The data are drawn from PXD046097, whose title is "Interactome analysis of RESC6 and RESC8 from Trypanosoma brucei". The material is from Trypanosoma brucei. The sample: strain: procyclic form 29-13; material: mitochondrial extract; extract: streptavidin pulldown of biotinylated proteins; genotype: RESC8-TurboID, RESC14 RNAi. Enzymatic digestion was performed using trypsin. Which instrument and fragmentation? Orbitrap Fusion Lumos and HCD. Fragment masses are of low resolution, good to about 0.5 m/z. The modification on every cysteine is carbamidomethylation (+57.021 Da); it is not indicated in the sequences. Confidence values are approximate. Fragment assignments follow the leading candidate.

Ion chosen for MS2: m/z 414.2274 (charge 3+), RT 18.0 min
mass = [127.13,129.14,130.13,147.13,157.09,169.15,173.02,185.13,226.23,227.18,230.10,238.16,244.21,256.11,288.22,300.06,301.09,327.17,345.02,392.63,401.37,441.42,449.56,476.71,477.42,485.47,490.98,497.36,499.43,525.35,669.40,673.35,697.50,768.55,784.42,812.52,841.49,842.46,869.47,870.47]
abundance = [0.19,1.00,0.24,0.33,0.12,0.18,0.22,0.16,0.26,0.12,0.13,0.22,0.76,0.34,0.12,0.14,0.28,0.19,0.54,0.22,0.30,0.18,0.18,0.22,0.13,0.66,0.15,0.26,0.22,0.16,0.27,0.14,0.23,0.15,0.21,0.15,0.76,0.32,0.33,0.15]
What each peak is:
129.14  y1-H2O
244.21  y2
147.13  y1
401.37  b8++
301.09  b3
226.23  y2-H2O
697.50  y6
499.43  b10++
169.15  b2-NH3
768.55  y7
Proposed sequence: KGDGDATRPVPK [0.99]
Modified residues: none
Formula: C52H89N17O18
Calculated mass: 1239.6571 Da
Precursor mass error: +2.6 ppm
Intensity explained: 34%
Source protein: Putative enoyl-CoA reductase (ENCR, Q57ZC7)
Location: 216-227
Neutral mass: 1239.660 Da